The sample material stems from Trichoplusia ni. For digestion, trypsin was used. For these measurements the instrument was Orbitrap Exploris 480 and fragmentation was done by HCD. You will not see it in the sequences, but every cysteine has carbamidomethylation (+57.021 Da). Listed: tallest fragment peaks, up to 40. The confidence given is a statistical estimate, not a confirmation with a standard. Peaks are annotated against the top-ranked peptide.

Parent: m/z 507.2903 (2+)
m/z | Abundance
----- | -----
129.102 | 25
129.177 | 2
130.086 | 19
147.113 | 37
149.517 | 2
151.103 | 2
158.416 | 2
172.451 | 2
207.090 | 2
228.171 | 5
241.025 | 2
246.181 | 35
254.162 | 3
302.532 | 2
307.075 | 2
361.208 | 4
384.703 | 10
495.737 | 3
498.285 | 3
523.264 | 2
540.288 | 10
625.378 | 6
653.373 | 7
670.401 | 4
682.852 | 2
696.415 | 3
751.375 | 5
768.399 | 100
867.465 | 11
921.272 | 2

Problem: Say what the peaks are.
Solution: 147.113 y1 +K, 246.181 y2 +V, 361.208 y3 +D, 254.162 b2 +PR, 540.288 b5 +TNA, 653.373 b6 +L, 768.399 b7 +D, 384.703 b7^2, 867.465 b8 +V, 129.102 y1-H2O, 130.086 y1-NH3, 228.171 y2-H2O, 523.264 b5-NH3, 751.375 b7-NH3, 625.378 a6, 498.285 precursor-H2O^2

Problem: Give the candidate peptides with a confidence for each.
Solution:
- PRTNALDVK - 99%